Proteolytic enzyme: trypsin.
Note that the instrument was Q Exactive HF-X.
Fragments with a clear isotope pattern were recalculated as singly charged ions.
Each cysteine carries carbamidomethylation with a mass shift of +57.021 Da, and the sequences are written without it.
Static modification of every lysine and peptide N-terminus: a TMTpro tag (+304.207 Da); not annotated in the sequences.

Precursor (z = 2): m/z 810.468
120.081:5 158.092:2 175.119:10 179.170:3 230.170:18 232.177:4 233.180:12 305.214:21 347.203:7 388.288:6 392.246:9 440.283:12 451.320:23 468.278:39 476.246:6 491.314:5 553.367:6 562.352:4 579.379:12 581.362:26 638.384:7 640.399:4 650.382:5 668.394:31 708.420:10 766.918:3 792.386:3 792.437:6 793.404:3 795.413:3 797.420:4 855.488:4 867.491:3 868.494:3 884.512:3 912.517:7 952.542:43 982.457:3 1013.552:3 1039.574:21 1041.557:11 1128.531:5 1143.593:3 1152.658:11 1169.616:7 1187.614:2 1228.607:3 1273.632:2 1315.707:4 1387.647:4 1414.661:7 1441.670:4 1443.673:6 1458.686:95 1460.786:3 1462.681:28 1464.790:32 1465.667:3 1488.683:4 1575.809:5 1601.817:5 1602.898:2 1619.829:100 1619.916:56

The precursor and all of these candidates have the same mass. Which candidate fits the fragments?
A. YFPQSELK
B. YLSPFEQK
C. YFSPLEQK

B, that is, YLSPFEQK. Looking at matched b and y ions, we get 4 for A, 13 for B and 8 for C.

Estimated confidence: 99%
Fragment ions: 120.081 = imm. F, 305.214 = whole tag, 440.283 = a1, 451.320 = y1, 468.278 = b1, 553.367 = a2, 562.352 = y2-NH3, 579.379 = y2, 581.362 = b2, 640.399 = a3, 650.382 = b3-H2O, 668.394 = b3, 708.420 = y3, 855.488 = y4, 912.517 = b5, 952.542 = y5, 1039.574 = y6, 1041.557 = b6, 1152.658 = y7, 1169.616 = b7